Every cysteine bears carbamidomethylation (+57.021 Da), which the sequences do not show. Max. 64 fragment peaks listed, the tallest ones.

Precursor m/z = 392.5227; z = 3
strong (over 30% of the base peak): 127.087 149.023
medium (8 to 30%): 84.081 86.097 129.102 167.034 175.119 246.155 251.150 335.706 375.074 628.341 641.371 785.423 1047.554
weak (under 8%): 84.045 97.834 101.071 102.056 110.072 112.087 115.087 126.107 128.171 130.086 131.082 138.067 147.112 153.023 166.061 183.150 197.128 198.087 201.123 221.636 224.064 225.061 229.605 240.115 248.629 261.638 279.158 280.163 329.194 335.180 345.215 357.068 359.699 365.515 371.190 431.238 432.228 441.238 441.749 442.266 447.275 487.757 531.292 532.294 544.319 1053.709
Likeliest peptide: M[Oxidation]M[Oxidation]RPGEPPTK (80%); MM[Oxidation]RP[Oxidation]GEPPTK (5%)
Positional isomers that this scan does not fully resolve.
Measured neutral mass: 1174.546 Da
Fragment annotation under the best match:
y6: 628.34
y1-18: 129.10
immonium K-17: 84.08
y4: 442.27
y1-17: 130.09
immonium E: 102.06
y1: 147.11
y3: 345.22
y4^2: 221.64
precursor-64^3: 371.19
immonium E-18: 84.05
y8^2: 441.24
immonium R-17: 112.09

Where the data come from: Sampled organism(s): Pseudomonas aeruginosa BWHPSA046. Digestion: trypsin. Mass spectrometer: Q Exactive Plus. These are deconvoluted peaks, so an ion of higher charge, the precursor included, can appear at its 1+ m/z.